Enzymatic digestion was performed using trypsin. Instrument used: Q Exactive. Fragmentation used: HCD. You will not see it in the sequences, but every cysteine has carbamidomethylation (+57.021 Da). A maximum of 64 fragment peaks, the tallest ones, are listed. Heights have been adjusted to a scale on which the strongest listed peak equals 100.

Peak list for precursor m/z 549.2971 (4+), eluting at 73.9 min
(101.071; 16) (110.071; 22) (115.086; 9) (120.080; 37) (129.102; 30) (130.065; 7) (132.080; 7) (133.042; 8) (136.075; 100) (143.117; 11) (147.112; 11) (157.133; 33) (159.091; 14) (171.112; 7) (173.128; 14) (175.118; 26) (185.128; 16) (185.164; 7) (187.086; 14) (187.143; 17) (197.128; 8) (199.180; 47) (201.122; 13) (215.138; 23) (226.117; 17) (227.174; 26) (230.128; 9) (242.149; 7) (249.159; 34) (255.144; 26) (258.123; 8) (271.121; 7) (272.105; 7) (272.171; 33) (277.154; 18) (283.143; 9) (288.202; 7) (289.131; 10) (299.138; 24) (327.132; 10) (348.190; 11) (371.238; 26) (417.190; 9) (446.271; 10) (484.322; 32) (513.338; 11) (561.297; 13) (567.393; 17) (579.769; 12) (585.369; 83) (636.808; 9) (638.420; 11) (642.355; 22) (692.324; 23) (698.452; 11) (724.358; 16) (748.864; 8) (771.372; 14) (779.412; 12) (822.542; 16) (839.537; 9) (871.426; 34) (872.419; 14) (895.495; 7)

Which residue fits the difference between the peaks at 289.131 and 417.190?
Spacing 128.059 -> glutamine (Q), residue mass 128.059.

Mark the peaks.
y1 +R 175.118
y2 +P 272.171
y3 +V 371.238
y4 +L 484.322
y5 +T 585.369
y6 +L 698.452
b2 +CK 289.131
b3 +Q 417.190
b9(2+) 579.769
b11(2+) +PQ 692.324
b12(2+) +L 748.864
y2-NH3 255.144
b2-H2O 271.121
b2-NH3 272.105
a1 133.042
Imm-Q 101.071
Imm-H 110.071
Imm-F 120.080

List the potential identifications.
CKQFVEQHTPQLLTLVPR
Estimated confidence: 99%
Other candidates: -

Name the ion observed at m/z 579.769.
The annotation at m/z 579.769 is b9(2+), which stands for the first 9 residues (CKQFVEQHT), charge 2+.

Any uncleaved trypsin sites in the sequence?
1, C-terminal to K2.

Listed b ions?
b2, b3, b9, b11 and b12.

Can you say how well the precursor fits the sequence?
Calc. m/z 549.3005, error -6.2 ppm.